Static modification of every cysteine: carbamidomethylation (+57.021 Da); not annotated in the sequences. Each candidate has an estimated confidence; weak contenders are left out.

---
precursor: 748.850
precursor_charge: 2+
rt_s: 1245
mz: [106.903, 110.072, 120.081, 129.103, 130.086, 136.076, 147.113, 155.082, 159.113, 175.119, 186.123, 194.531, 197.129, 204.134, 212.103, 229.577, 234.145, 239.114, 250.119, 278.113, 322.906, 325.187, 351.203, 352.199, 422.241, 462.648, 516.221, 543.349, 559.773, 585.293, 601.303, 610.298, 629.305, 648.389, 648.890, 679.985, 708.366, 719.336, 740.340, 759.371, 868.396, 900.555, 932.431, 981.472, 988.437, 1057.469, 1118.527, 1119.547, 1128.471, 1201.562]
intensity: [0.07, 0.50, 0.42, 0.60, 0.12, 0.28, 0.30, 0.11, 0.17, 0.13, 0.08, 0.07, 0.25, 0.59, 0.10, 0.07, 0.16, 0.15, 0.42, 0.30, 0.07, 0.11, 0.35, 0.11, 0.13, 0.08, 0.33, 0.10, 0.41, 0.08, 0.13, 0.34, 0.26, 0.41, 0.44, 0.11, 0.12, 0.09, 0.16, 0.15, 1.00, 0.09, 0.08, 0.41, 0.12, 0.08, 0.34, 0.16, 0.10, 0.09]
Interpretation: NYTHICAGASAFGK, 99%
Mods: only the fixed ones; Elemental formula: C65H97N19O20S; Calculated monoisotopic mass: 1495.6878 Da; Share of listed intensity explained: 66%; Bond coverage: 10 of 13; Organism: Homo sapiens; Order taken from the database: N1-Y2, A7-A9
Assigned peaks: immonium H = 110.072, immonium F = 120.081, y1-H2O = 129.103, y1-NH3 = 130.086, immonium Y = 136.076, y1 = 147.113, y2-H2O = 186.123, y2 = 204.134, int. TH = 239.114, a2 = 250.119, b2 = 278.113, y3 = 351.203, int. THI = 352.199, y4 = 422.241, b4 = 516.221, y11^2+ = 559.773, y12^2+ = 610.298, b5 = 629.305, y8 = 708.366, precursor-NH3^2+ = 740.340, y9 = 868.396, y10 = 981.472, b9 = 988.437

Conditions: Sample organism: Homo sapiens. Experimental condition: run type: fraction series; strain: Hep3B; material: cells; health: hepatocellular carcinoma; method: Q Exactive, data-dependent LC-MS/MS; fraction: fraction 7. Fragment ions were generated by HCD.